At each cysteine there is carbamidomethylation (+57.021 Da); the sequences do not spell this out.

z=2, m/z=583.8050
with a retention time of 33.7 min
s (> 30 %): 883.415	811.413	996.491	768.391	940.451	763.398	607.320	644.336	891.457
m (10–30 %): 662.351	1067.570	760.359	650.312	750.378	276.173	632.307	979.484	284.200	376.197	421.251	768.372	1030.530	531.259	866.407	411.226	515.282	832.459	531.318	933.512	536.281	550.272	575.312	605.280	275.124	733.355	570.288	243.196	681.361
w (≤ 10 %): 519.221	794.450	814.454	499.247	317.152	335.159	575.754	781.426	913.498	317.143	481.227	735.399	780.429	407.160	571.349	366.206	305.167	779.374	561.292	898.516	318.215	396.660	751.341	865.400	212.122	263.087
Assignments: y3+ +TQS (335.159), y6+ +FKA (681.361), y7+ +S (768.391), y8+ +D (883.415), y9+ +L (996.491), b3+ +GIL (284.200), b8+ (832.459), b9+ +T (933.512), y3-H2O+ (317.143), y7-H2O+ (750.378), y8-H2O+ (865.400), y8-NH3+ (866.407), y9-NH3+ (979.484), b8-H2O+ (814.454)
Proposed peptide: GILDSFKATQS (near certain)
Calculated monoisotopic mass: 1165.5979 Da; Mass error: -2.1 ppm; Explained intensity: 30%; Bonds covered: 6 of 10; Protein's organism: Escherichia coli; Precursor neutral mass: 1165.595 Da; Order not shown by the fragments: G1-I2, F6-A8, Q10-S11

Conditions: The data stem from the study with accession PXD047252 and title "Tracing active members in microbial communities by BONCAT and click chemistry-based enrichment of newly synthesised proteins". Organisms in this study: Saccharomyces cerevisiae and Escherichia coli str. K-12 substr. W3110. Ball-mill lysis, acetone or methanol/chloroform protein extraction, click-chemistry biotin tagging, enrichment on amino acid-blocked streptavidin beads with DTT elution, FASP tryptic digestion; nanoLC timsTOF Pro in PASEF mode. Experimental condition: extract: newly synthesised protein eluate (amino acid-blocked streptavidin beads). Cleavage enzyme: trypsin. Mass spectrometer: Bruker Daltonics timsTOF series.